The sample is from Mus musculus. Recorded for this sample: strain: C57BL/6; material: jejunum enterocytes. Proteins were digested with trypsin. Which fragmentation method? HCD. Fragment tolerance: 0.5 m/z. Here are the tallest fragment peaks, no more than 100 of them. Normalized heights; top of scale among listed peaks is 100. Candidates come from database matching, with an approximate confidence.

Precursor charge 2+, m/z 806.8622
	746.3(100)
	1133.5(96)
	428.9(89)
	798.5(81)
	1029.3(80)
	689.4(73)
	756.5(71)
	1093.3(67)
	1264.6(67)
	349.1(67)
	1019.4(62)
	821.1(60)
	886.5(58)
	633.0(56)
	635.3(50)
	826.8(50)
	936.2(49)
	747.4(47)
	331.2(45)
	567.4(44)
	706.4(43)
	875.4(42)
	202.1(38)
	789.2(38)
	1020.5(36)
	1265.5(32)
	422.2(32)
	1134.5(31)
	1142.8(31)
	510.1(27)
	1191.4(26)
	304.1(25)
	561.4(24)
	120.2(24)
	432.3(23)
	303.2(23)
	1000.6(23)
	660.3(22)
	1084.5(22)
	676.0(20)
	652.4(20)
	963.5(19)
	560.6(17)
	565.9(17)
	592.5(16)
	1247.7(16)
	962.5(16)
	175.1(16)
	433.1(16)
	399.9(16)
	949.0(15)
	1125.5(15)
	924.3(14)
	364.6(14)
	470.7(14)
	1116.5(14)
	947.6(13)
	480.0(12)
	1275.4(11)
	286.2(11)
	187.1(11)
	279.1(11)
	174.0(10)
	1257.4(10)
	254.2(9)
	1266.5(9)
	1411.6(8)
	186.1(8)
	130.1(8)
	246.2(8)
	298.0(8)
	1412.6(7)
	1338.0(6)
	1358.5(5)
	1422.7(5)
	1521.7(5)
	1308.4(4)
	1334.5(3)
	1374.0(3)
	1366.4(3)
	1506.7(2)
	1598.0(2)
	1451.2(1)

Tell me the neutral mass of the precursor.
1611.710 Da = 2 × (m/z − 1.00728).

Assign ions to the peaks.
120.2 imm F
130.1 y1-NH3
174.0 a2
202.1 b2
286.2 y2-NH3
303.2 y2
331.2 b3-H2O
349.1 b3
432.3 y3
561.4 y4
567.4 y10^2
633.0 y11^2
689.4 y6
706.4 y12^2
875.4 y7
924.3 b8
962.5 y8
1019.4 y9
1020.5 y9+i
1116.5 y10-NH3
1133.5 y10
1134.5 y10+i
1264.6 y11
1265.5 y11+i
1411.6 y12
1412.6 y12+i

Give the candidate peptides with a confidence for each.
1) NSFMNGSWGAEERK [almost certain, 99%]

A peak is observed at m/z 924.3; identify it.
m/z 924.3 is assigned as b8, that is, the first 8 residues (NSFMNGSW), charge 1+.

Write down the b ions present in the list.
b2, b3 and b8.